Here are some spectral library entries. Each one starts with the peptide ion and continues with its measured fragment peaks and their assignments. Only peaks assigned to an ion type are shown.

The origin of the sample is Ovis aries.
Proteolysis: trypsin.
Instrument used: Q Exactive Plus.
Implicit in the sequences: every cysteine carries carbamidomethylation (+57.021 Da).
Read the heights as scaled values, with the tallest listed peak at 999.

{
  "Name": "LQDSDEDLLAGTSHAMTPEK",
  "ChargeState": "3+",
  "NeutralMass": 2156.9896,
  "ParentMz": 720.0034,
  "mzs": [199.107,217.082,225.123,227.067,227.102,229.119,242.150,244.092,245.076,357.179,360.103,373.208,447.134,474.256,565.269,605.293,621.811,676.339,678.349,786.281,813.392,900.419,983.458,1001.468,1040.490,1058.493,1111.525,1129.531,1242.609,1355.701],
  "intensities": [107,147,276,113,193,114,409,167,243,132,334,644,264,232,139,145,117,229,106,104,215,196,103,189,169,768,114,999,484,119],
  "label": ["internal-TP","internal-DE-CO","b2-NH3","internal-DE-H2O","internal-PE","y4-NH3 2+","b2","internal-QD","internal-DE","b3","internal-DED","y3","internal-DSDE","y4","y11 2+","y5","y12 2+","y6","y13 2+","b7-NH3","y7","y8","y9-H2O","y9","y10-H2O","y10","y11-H2O","y11","y12","y13"]
}
Probability correct: 99%

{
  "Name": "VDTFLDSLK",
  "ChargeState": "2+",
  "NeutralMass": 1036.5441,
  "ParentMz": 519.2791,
  "mzs": [72.081,74.061,84.081,86.097,120.081,129.102,130.086,147.113,187.108,215.102,347.229,462.253,575.339,722.408,823.448,938.478],
  "intensities": [576,87,197,999,221,246,90,202,124,113,91,85,91,66,109,58],
  "label": ["imm(V)","imm(T)","imm(K-NH3)","imm(L/I)","imm(F)","y1-H2O","y1-NH3","y1","a2","b2","y3","y4","y5","y6","y7","y8"]
}
Probability correct: 99%